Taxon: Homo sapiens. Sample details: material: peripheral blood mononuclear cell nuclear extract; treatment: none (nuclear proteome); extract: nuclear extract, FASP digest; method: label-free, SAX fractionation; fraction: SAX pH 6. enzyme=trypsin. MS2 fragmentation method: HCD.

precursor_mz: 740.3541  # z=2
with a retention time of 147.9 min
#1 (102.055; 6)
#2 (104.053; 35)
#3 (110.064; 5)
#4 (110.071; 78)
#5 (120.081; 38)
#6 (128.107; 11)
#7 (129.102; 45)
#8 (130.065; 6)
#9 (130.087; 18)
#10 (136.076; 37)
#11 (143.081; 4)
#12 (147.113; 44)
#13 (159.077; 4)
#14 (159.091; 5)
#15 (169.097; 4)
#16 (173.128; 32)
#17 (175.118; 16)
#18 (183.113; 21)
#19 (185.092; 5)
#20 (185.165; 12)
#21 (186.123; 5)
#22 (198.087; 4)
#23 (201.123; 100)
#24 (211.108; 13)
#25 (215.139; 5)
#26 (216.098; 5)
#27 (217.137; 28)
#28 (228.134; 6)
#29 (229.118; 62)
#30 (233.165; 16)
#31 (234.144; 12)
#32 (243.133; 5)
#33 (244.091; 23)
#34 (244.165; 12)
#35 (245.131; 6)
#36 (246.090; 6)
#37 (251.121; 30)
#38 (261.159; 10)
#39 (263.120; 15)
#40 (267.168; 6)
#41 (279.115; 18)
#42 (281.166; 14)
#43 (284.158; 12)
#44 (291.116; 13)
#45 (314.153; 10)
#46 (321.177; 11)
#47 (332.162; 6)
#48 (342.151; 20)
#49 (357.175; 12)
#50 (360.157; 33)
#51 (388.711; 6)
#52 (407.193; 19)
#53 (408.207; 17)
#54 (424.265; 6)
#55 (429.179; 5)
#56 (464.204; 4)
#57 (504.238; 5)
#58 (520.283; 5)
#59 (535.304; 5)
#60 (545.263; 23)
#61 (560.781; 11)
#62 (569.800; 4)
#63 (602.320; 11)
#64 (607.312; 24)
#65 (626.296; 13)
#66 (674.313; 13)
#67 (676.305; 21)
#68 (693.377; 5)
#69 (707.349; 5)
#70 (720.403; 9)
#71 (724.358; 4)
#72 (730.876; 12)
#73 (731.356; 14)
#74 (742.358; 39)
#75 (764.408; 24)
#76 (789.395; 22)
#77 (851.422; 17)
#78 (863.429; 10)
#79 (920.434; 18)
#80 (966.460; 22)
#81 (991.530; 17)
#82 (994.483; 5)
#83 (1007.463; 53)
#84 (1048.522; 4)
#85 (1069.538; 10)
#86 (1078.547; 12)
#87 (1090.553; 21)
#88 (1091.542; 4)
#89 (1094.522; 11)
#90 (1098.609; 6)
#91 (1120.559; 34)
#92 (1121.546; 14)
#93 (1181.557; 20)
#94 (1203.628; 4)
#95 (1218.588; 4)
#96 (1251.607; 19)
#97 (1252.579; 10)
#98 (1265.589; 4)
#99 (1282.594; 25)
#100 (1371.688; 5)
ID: EVMLSMLMHSSSK
Posterior probability: 0.99
Modified residues: none | Molecular formula: C61H106N16O20S3 | Monoisotopic mass: 1478.6931 Da | Mass error: +0.3 ppm | Bonds covered: 11 of 12 | Species: Homo sapiens | Residues whose order the peaks leave open: E1-V2
Identified fragments: {"y1 +K": 147.11, "y2 +S": 234.14, "y3 +S": 321.18, "y4 +S": 408.21, "y5 +H": 545.26, "y6 +M": 676.31, "y7 +L": 789.40, "y8 +M": 920.43, "y9 +S": 1007.46, "y9++": 504.24, "y10 +L": 1120.56, "y10++": 560.78, "y11 +M": 1251.61, "y11++": 626.30, "b2 +EV": 229.12, "b3 +M": 360.16, "y1-H2O": 129.10, "y1-NH3": 130.09, "b2-H2O": 211.11, "b3-H2O": 342.15, "a1": 102.06, "a2": 201.12, "a3": 332.16, "p-H2O++": 731.36, "ML-CO internal": 217.14, "ML internal": 245.13, "imm(M)": 104.05, "imm(H)": 110.07}